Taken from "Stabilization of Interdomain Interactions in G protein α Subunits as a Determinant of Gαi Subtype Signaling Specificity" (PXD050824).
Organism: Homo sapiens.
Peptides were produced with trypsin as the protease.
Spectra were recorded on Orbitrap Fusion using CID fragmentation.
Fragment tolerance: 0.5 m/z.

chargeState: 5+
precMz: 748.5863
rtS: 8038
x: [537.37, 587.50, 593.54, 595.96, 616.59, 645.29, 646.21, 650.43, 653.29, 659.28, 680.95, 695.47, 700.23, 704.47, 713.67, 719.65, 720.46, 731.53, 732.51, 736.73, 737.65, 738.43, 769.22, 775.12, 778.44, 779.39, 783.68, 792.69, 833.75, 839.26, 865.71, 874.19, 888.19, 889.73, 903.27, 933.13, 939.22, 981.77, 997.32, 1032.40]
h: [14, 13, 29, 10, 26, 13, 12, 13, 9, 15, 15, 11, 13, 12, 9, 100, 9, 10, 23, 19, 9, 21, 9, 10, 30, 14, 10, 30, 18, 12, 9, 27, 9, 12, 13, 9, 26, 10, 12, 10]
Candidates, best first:
1. [TMT6plex]-TK[TMT6plex]EEMIVATSQTSQYGGDLTNTFGAIQYAR (90%)
PTMs: a TMT 6/10/11-plex tag on the N-terminus and a TMT 6/10/11-plex tag on K2; Formula: C157[13C]8H262N40[15N]2O54S; Precursor mass error: -0.7 ppm; Intensity explained: 36%; Protein match: Integrin alpha-2 (ITGA2, P17301); Protein's organism: Homo sapiens; Precursor neutral mass: 3737.895 Da; Order taken from the database: T1-I6, V7-A8, G16-F23, G24-A25, Q27-R30
Peak identities: 778.44 is y7, 792.69 is y15²⁺, 874.19 is y16²⁺, 680.95 is b8²⁺, 779.39 is y7 M+1, 537.37 is y4, 650.43 is y5, 839.26 is b11²⁺, 889.73 is b12²⁺, 704.47 is y6-NH3, 997.32 is b14²⁺, 731.53 is b9²⁺, 775.12 is b10²⁺, 981.77 is y18²⁺, 595.96 is b6²⁺, 933.13 is b13²⁺